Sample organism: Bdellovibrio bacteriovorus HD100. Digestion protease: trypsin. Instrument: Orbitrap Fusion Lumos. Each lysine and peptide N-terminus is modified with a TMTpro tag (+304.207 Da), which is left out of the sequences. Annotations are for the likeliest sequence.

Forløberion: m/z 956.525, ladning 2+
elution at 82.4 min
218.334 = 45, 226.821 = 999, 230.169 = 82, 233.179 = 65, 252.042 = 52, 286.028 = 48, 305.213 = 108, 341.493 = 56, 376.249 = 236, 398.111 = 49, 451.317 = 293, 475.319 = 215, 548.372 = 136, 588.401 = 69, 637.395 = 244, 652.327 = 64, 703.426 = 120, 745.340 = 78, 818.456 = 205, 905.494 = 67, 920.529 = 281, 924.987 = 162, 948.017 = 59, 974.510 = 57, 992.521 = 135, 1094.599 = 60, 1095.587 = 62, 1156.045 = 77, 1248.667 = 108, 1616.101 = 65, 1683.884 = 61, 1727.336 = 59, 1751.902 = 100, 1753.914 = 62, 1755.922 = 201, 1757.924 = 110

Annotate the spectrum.
whole tag	305.213
b1	376.249
y1	451.317
b2	475.319
b3	588.401
y2	637.395
b4	703.426
b5	818.456
b6	905.494
y4	920.529
precursor-NH3++	948.017
b7-H2O	974.510
b7	992.521
y6	1094.599

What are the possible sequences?
1. AVLDDSSPWWK - 99%

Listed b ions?
b1, b2, b3, b4, b5, b6 and b7.